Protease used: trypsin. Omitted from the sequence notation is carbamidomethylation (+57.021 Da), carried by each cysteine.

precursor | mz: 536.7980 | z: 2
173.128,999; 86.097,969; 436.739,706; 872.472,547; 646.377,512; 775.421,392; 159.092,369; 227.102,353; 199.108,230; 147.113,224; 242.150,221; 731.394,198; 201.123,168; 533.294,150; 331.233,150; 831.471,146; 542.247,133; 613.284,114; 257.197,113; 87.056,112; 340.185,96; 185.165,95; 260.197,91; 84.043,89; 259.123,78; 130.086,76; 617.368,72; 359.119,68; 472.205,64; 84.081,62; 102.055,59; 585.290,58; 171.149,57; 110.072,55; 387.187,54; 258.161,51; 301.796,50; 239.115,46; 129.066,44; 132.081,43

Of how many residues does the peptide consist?
Number of residues: 10.

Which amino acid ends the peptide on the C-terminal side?
Residue: lysine (K).

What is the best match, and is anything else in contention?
{"SIPELSDALK": "99%"}

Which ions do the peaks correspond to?
147.11 → y1 +K
260.20 → y2 +L
331.23 → y3 +A
533.29 → y5 +SD
646.38 → y6 +L
775.42 → y7 +E
872.47 → y8 +P
436.74 → y8++
201.12 → b2 +SI
130.09 → y1-NH3
173.13 → a2
199.11 → int PE-CO
227.10 → int PE
340.19 → int IPE
387.19 → int LSDA
542.25 → int PELSD
613.28 → int PELSDA
84.04 → E-H2O immonium
84.08 → K-NH3 immonium
86.10 → L/I immonium
102.06 → E immonium